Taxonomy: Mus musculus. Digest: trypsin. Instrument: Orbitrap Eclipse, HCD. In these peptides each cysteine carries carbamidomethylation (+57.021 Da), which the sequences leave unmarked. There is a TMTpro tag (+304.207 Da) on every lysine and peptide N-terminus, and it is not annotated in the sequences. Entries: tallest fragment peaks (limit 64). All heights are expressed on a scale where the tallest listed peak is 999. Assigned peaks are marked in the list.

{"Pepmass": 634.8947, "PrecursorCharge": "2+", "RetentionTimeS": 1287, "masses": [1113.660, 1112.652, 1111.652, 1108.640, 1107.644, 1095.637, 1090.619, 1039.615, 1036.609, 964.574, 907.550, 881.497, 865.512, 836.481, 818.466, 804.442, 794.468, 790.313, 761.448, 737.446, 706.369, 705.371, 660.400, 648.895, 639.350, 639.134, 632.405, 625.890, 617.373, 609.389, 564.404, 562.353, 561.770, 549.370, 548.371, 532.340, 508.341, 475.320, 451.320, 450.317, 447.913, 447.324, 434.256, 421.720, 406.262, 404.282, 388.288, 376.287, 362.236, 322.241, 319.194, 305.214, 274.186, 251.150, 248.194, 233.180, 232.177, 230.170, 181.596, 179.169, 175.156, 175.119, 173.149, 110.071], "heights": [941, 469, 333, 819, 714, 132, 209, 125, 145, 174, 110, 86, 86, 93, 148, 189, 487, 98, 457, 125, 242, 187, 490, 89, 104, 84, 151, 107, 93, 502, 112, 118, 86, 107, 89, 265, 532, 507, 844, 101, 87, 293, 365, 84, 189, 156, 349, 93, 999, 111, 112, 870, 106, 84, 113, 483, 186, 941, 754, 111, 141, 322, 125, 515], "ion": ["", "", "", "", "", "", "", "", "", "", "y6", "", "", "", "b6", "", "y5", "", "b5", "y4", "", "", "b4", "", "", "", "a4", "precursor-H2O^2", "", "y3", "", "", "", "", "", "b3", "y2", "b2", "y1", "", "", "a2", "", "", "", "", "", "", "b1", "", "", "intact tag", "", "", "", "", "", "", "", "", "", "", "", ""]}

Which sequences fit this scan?
GIGQTGK
How sure: 99%

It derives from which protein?
Scavenger receptor class B member 1 (Scarb1, Q61009), residues 399 to 405.

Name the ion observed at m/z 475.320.
The ion b2 gives the peak at m/z 475.320; it corresponds to the first 2 residues (GI), charge 1+.

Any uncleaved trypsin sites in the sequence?
No missed sites.